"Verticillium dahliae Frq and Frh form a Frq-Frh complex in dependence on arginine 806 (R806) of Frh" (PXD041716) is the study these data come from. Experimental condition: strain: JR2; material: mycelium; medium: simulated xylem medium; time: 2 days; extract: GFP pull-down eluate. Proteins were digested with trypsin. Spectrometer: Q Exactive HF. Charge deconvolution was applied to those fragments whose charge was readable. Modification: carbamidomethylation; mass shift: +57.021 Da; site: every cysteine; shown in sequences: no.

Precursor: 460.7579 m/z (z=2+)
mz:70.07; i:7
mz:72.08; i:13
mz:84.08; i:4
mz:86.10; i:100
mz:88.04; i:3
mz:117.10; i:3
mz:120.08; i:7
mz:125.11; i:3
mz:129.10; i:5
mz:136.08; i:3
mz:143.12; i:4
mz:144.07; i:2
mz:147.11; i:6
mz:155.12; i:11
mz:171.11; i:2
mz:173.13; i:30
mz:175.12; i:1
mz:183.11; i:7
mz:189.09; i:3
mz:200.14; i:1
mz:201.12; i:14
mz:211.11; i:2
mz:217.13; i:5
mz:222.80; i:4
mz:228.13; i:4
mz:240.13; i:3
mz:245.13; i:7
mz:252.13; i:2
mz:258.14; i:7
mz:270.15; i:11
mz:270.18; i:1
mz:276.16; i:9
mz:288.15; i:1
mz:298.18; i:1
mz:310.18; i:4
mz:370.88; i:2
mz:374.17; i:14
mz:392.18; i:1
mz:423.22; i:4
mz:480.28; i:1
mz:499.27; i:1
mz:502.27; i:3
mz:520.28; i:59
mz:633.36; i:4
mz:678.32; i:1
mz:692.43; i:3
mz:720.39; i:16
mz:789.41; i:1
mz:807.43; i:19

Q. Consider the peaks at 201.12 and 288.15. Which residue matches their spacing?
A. The separation is 87.03, consistent with serine (S) at residue mass 87.03.

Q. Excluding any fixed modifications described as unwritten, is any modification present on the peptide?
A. None to report.

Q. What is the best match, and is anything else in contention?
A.
1) LSSLPFEK (confidence 99%)

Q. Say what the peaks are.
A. immonium P = 70.07 | immonium K-17 = 84.08 | immonium L/I = 86.10 | immonium F = 120.08 | y1-18 = 129.10 | y1 = 147.11 | a2 = 173.13 | b2-18 = 183.11 | b2 = 201.12 | int. PF-28 = 217.13 | int. PF = 245.13 | y2-18 = 258.14 | b3-18 = 270.15 | y2 = 276.16 | b3 = 288.15 | int. SLP = 298.18 | int. PFE = 374.17 | y3 = 423.22 | b5-18 = 480.28 | y4-18 = 502.27 | y4 = 520.28 | y5 = 633.36 | y6 = 720.39 | y7-18 = 789.41 | y7 = 807.43

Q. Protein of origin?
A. Nuclear transport factor 2 (BJF96_g87, A0A2J8CQF1), residues 55 to 62.

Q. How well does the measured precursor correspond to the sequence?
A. Taking 460.7580 as the calculated m/z, the error equals -0.3 ppm.

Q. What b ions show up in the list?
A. b2 and b3.

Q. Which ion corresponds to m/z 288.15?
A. m/z 288.15 is labelled b3, which refers to the first 3 residues (LSS), charge 1+.